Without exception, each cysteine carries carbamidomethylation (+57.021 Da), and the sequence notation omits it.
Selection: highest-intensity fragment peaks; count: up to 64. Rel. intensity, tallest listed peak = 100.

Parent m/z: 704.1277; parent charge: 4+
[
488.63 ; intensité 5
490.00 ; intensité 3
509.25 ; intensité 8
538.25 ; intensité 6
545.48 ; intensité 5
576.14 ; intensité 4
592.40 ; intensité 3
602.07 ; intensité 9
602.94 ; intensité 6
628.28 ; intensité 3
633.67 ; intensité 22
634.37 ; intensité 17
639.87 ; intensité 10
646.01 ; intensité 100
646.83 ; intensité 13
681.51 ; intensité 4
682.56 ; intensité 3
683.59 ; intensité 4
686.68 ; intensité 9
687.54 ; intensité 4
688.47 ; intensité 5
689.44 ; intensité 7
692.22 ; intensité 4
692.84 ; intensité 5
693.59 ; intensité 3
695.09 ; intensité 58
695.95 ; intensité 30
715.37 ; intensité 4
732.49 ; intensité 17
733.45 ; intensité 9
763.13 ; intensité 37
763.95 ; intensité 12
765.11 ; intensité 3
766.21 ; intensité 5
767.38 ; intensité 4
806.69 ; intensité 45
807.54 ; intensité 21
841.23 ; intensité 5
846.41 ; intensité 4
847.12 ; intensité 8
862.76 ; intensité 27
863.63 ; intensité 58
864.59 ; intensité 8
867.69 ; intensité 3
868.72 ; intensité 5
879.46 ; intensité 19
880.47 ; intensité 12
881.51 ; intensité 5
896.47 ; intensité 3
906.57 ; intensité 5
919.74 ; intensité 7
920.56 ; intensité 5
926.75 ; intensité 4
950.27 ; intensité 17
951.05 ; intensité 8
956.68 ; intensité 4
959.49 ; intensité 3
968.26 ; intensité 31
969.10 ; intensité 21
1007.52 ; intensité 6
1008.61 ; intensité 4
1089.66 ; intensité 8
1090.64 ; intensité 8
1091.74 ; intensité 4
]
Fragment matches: y13^2+ at 763.13, y14^2+ +S at 806.69, y16^2+ +IL at 919.74, y17^2+ +P at 968.26, y17^3+ at 646.01, y18^3+ +F at 695.09, b6 at 732.49, b7 +F at 879.46, b9 +PI at 1089.66, b10^2+ +L at 602.07, b6 isotope at 733.45, b7 isotope at 880.47
Sequences that fit:
* LYNEIVFPILSPNPDTNKDVHFLK, 0.90
Molecular formula: C132H201N31O37
Theoretical neutral mass: 2812.4800 Da
Precursor mass error: +0.6 ppm
Share of listed intensity explained: 44%
Bonds covered: 6 of 23
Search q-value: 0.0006
Stretches of unproven order: L1-V6, P12-K24

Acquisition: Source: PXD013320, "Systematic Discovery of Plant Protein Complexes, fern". The sample is from Ceratopteris richardii. Native protein complexes of fern (Ceratopteris richardii) frond extract were separated by size exclusion chromatography to profile co-fractionating proteins. Runs are consecutive fractions of a single separation, with no treatment comparison. Recorded for this sample: run type: fraction series; material: frond extract; extract: native extract, size exclusion chromatography. Digested with trypsin. Instrument for these spectra: Orbitrap Fusion. Fragments were measured at unit resolution, so match them within 0.5 m/z.